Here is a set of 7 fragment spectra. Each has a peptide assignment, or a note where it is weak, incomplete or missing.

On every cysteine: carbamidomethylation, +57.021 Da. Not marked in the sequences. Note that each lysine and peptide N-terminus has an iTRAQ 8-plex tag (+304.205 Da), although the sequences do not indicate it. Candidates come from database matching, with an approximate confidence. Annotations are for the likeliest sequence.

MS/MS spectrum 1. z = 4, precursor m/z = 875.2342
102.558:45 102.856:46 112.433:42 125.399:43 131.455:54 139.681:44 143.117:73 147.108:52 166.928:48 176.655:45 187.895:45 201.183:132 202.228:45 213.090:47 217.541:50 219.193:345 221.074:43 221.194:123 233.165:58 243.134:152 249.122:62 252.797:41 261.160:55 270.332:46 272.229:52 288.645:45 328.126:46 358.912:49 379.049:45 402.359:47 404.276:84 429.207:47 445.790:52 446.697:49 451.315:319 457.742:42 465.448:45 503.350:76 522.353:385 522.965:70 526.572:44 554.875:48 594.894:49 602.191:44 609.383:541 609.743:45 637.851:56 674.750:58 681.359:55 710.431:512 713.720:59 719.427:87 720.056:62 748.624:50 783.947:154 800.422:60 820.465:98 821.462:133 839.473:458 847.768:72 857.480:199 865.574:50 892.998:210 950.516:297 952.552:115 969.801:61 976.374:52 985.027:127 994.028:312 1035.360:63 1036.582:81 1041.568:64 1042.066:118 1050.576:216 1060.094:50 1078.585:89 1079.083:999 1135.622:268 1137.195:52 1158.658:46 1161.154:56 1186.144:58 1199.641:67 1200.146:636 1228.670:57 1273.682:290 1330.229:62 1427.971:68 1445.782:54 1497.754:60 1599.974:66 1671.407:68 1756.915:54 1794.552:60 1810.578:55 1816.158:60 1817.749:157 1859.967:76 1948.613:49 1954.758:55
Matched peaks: 451.315 -> y1; 522.353 -> y2; 609.383 -> y3; 710.431 -> y4; 839.473 -> y5; 952.552 -> y6; 1228.670 -> y8; 404.276 -> b1; 503.350 -> b2; 820.465 -> b5; 719.427 -> b8++; 783.947 -> b9++; 857.480 -> b10++; 892.998 -> b11++; 950.516 -> b12++; 994.028 -> b13++; 1050.576 -> b14++; 1079.083 -> b15++; 1135.622 -> b16++; 1200.146 -> b17++; 1273.682 -> b18++; 1330.229 -> b19++; 821.462 -> y5-H2O; 985.027 -> b13-H2O++; 1041.568 -> b14-H2O++; 1042.066 -> b14-NH3++; 233.165 -> int(FL-CO); 243.134 -> int(IE); 261.160 -> int(FL)
ID: VVSTEQGKEFADSLGIEFLETSAK
ID confidence: confident

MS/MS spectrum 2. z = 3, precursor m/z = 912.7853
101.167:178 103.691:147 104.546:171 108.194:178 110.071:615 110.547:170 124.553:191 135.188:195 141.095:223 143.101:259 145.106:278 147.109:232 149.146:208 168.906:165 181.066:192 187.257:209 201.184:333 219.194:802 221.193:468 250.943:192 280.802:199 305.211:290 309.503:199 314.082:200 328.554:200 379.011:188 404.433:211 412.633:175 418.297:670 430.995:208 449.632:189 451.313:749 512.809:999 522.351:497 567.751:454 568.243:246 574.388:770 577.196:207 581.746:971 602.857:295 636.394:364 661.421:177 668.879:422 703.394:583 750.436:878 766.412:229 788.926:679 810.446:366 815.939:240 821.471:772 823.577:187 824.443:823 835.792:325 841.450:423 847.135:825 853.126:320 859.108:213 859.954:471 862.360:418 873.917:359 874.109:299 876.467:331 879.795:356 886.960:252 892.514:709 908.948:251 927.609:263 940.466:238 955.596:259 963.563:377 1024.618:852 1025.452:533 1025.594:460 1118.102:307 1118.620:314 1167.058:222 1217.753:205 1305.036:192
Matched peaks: none
ID: not identified

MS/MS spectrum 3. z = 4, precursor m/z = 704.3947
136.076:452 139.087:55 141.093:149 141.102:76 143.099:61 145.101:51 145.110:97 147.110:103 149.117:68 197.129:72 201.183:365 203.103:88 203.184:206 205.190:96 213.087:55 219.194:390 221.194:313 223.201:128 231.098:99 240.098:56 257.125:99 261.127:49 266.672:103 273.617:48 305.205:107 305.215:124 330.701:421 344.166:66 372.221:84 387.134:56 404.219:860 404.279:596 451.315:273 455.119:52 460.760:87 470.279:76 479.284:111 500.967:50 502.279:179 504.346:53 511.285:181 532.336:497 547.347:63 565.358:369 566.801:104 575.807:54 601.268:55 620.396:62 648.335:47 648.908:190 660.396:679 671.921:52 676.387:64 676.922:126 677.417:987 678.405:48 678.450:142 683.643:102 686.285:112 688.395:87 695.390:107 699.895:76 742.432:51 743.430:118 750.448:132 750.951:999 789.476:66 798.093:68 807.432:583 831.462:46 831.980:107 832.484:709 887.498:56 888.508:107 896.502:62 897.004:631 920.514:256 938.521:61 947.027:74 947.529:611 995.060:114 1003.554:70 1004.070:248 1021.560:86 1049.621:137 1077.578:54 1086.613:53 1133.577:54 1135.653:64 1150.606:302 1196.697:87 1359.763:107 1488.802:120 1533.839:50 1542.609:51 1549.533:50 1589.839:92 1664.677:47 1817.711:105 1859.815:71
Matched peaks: 451.315 -> y1; 565.358 -> y2; 678.450 -> y3; 620.396 -> y5++; 648.908 -> y6++; 677.417 -> y7++; 750.951 -> y8++; 500.967 -> y8+++; 832.484 -> y9++; 897.004 -> y10++; 947.529 -> y11++; 1077.578 -> y13++; 404.279 -> b1; 532.336 -> b2; 660.396 -> b3; 807.432 -> b4; 920.514 -> b5; 1021.560 -> b6; 1150.606 -> b7; 547.347 -> y2-H2O; 789.476 -> y4-H2O; 742.432 -> y8-NH3++; 938.521 -> y11-H2O++; 743.430 -> b4-CH4SO; 1003.554 -> b6-H2O; 1086.613 -> b7-CH4SO; 1133.577 -> b7-NH3; 504.346 -> a2; 699.895 -> precursor-NH3++++; 203.103 -> int(TE-CO); 213.087 -> int(TE-H2O); 231.098 -> int(TE); 257.125 -> int(QQ); 261.127 -> int(M(+15.99)L); 676.387 -> int(GGKE); 136.076 -> imm. Y; 305.215 -> cleaved tag
ID: VQQM(+15.99)LTEYFGGKELNK as its M+1 isotope
ID confidence: confident

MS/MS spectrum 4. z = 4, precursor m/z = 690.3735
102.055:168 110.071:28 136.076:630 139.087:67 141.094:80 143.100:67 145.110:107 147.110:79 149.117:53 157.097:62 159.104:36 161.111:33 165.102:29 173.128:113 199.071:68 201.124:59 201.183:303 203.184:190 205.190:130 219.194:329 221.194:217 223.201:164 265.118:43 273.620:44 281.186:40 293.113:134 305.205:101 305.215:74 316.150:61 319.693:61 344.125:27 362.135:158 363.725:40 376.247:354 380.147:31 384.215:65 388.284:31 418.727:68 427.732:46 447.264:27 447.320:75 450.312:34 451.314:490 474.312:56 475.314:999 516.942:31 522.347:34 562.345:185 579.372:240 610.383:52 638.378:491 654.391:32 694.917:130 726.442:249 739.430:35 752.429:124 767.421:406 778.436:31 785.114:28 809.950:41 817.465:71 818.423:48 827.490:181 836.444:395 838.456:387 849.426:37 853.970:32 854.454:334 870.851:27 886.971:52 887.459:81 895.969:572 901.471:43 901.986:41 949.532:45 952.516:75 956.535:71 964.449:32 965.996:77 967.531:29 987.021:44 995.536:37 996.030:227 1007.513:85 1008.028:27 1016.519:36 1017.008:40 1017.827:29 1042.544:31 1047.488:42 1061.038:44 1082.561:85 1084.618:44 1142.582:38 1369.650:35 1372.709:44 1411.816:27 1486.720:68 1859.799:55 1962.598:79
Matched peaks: 451.314 -> y1; 579.372 -> y2; 726.442 -> y3; 363.725 -> y3++; 827.490 -> y4; 956.535 -> y5; 694.917 -> y6++; 752.429 -> y7++; 809.950 -> y8++; 838.456 -> y9++; 895.969 -> y10++; 952.516 -> y11++; 996.030 -> y12++; 376.247 -> b1; 475.314 -> b2; 638.378 -> b3; 767.421 -> b4; 854.454 -> b5; 967.531 -> b6; 1082.561 -> b7; 1369.650 -> b10; 901.471 -> b11++; 965.996 -> b12++; 1016.519 -> b13++; 562.345 -> y2-NH3; 886.971 -> y10-H2O++; 887.459 -> y10-NH3++; 987.021 -> y12-H2O++; 836.444 -> b5-H2O; 949.532 -> b6-H2O; 1007.513 -> b13-H2O++; 447.320 -> a2; 610.383 -> a3; 739.430 -> a4; 173.128 -> int(SL-CO); 201.124 -> int(SL); 265.118 -> int(YE-CO); 293.113 -> int(YE); 316.150 -> int(SLD); 362.135 -> int(YES-H2O); 380.147 -> int(YES); 102.055 -> imm. E; 136.076 -> imm. Y; 305.215 -> cleaved tag; 901.986 -> b11++ iso1; 1008.028 -> b13-H2O++ iso1; 1017.008 -> b13++ iso1
ID: AVYESLDGDDKETFQK as its M+1 isotope
ID confidence: confident

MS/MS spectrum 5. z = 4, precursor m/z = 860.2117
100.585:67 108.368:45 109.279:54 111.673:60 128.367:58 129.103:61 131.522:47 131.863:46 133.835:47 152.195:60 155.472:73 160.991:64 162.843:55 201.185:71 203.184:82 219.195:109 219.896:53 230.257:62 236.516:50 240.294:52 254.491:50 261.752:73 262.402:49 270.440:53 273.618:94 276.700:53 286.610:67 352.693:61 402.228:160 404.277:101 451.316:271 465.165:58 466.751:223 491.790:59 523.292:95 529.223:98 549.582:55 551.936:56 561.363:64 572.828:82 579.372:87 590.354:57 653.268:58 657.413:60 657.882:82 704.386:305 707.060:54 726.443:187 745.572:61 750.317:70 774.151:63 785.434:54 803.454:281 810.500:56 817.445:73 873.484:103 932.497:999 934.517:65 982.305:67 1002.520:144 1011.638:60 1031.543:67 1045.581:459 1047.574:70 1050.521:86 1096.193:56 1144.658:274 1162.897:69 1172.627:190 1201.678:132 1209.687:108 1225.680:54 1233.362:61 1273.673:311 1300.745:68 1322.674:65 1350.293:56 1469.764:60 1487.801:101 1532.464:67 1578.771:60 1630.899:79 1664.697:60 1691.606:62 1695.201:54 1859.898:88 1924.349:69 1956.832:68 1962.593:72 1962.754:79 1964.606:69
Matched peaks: none
ID: no confident match

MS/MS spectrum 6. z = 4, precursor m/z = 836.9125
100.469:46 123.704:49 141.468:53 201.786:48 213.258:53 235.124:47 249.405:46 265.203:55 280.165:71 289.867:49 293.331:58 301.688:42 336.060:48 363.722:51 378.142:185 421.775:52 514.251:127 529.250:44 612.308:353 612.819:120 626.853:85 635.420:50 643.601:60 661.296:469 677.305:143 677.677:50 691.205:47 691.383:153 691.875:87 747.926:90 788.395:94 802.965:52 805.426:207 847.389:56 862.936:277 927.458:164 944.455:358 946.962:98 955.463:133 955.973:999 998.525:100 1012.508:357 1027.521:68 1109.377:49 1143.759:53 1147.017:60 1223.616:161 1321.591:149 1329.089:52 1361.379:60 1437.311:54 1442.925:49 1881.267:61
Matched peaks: none
ID: no peptide assigned

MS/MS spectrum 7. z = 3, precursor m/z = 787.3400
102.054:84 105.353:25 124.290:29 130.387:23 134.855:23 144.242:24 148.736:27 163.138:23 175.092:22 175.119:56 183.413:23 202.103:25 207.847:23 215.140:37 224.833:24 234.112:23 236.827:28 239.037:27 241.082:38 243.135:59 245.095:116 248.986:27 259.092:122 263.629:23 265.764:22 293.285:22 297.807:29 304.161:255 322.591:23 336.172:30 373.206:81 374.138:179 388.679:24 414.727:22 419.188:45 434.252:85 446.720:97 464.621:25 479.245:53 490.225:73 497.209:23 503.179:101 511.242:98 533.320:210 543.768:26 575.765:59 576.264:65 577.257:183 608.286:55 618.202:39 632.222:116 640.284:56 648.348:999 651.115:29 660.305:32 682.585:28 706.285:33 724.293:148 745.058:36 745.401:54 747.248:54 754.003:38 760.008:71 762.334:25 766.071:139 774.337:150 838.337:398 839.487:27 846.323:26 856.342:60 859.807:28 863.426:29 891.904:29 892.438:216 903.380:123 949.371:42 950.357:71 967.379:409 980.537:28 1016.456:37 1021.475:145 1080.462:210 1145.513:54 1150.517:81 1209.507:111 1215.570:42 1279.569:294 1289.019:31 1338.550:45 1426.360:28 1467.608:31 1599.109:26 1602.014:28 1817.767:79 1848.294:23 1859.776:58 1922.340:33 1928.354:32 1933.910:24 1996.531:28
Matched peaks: 175.119 -> y1; 304.161 -> y2; 419.188 -> y3; 490.225 -> y4; 577.257 -> y5; 724.293 -> y6; 838.337 -> y7; 967.379 -> y8; 1080.462 -> y9; 1209.507 -> y10; 1338.550 -> y11; 856.342 -> y14++; 434.252 -> b1; 533.320 -> b2; 648.348 -> b3; 745.401 -> b4; 892.438 -> b5; 1021.475 -> b6; 1150.517 -> b7; 1279.569 -> b8; 706.285 -> y6-H2O; 774.337 -> y7-CH4SO; 903.380 -> y8-CH4SO; 949.371 -> y8-H2O; 950.357 -> y8-NH3; 1016.456 -> y9-CH4SO; 1145.513 -> y10-CH4SO; 1215.570 -> b8-CH4SO; 215.140 -> int(EL-CO); 241.082 -> int(EE-H2O); 243.135 -> int(EL); 245.095 -> int(PM(+15.99)); 259.092 -> int(EE); 374.138 -> int(PM(+15.99)E); 503.179 -> int(PM(+15.99)EE); 632.222 -> int(PM(+15.99)EEE); 102.054 -> imm. E
ID: EVDPM(+15.99)EEELENM(+15.99)SADER as its M+1 isotope
ID confidence: confident

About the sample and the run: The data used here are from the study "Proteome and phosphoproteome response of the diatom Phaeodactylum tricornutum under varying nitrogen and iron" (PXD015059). Sample: Phaeodactylum tricornutum. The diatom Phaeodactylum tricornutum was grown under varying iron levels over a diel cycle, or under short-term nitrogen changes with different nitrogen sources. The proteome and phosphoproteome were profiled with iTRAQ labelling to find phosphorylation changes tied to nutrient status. Instrument of acquisition: LTQ Orbitrap Velos.